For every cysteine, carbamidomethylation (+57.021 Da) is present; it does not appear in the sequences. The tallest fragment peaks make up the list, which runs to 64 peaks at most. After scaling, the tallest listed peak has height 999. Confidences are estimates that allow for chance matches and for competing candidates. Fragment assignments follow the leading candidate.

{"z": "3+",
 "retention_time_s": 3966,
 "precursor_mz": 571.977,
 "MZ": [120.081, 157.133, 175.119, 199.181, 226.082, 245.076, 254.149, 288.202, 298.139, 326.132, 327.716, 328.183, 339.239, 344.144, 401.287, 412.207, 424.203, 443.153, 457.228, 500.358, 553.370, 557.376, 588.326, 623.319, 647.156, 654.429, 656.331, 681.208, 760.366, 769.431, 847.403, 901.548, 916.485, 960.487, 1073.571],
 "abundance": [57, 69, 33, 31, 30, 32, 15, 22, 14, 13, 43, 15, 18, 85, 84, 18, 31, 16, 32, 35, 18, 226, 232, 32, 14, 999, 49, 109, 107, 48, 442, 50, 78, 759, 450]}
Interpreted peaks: y1+ +R = 175.119, y4+ +HLY = 588.326, y6+ +GD = 760.366, y7+ +S = 847.403, y7++ = 424.203, y8+ +L = 960.487, y9+ +I = 1073.571, b12-H2O++ = 623.319, a2+ = 157.133, internal ED = 245.076, internal EDV-H2O = 326.132, internal EDV = 344.144, internal IEDV = 457.228
First choice: AIEDVLILSGDHLYR (fairly confident)
Modified residues: none
Calculated monoisotopic mass: 1712.9097 Da
Explained intensity: 54%
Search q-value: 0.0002
Taxon: Chlamydomonas reinhardtii
Residues the ladder does not order: A1-L6, G10-D11, H12-Y14

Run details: The sample under study is from Chlamydomonas reinhardtii. Experimental condition: material: cells, membrane-enriched pellet; treatment: UV-B; time: 16 h; medium: High Salt Medium. Proteolytic enzyme: trypsin. MS instrument: Q Exactive HF.